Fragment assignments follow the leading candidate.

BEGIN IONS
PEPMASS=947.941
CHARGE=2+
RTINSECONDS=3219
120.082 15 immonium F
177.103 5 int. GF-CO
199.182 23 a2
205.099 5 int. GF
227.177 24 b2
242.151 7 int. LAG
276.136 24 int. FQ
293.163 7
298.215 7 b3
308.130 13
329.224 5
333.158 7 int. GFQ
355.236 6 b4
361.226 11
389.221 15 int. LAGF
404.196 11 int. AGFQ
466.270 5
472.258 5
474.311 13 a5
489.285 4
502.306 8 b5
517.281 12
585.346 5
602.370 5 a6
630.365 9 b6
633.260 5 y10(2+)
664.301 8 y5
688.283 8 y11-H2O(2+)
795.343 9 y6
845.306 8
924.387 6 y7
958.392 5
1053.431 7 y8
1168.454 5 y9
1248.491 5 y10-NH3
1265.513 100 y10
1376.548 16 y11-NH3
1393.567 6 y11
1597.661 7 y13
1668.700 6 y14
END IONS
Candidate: ILAGFQPDEEMN[Deamidated]EIC[Carbamidomethyl]K
Reliability: 99%
Chemical formula: C81H127N19O29S2; Calculated mass: 1893.8489 Da; Bonds covered: 10 of 15; From protein: Breast cancer anti-estrogen resistance protein 3 (BCAR3, O75815); Taxon: Homo sapiens; Neutral mass: 1893.867 Da; Order taken from the database: N12-K16

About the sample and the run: Species of origin: Homo sapiens. Digestion was done with trypsin. MS2 fragmentation method: HCD.